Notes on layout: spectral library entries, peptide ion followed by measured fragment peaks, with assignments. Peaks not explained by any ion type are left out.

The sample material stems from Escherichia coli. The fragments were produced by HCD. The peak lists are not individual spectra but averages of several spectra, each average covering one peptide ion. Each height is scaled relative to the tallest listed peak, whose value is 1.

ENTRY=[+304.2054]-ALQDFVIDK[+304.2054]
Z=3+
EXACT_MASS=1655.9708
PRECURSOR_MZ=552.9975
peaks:
101.072 ... 0.18 Q immonium
305.211 ... 0.24 tag ion
357.178 ... 0.11 LQD internal
376.248 ... 0.90 b1
451.317 ... 0.89 y1
489.333 ... 0.40 b2
566.344 ... 0.57 y2
617.393 ... 0.16 b3
679.429 ... 0.40 y3
732.419 ... 1.00 b4
778.502 ... 0.07 y4
851.492 ... 0.11 a5
879.488 ... 0.37 b5
978.555 ... 0.10 b6
$$$$
Probability correct: 99%

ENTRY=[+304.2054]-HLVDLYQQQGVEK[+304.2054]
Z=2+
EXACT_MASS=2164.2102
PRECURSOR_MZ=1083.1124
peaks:
101.072 ... 0.05 Q immonium
110.072 ... 0.13 H immonium
257.125 ... 0.05 QQ internal
305.210 ... 0.27 tag ion
414.275 ... 0.33 a1
442.271 ... 1.00 b1
451.316 ... 0.43 y1
527.359 ... 0.15 a2
555.355 ... 0.45 b2
580.360 ... 0.21 y2
654.423 ... 0.27 b3
736.454 ... 0.27 y4
769.452 ... 0.54 b4
847.483 ... 0.05 y5-NH3
864.510 ... 0.06 y5
882.534 ... 0.26 b5
992.564 ... 0.07 y6
1045.592 ... 0.21 b6
1173.652 ... 0.14 b7
1283.676 ... 0.12 y8
1301.719 ... 0.13 b8
1396.755 ... 0.12 y9
1429.733 ... 0.05 b9
1511.775 ... 0.07 y10
1610.845 ... 0.06 y11
1714.878 ... 0.09 b12
1723.924 ... 0.09 y12
$$$$
Probability correct: 99%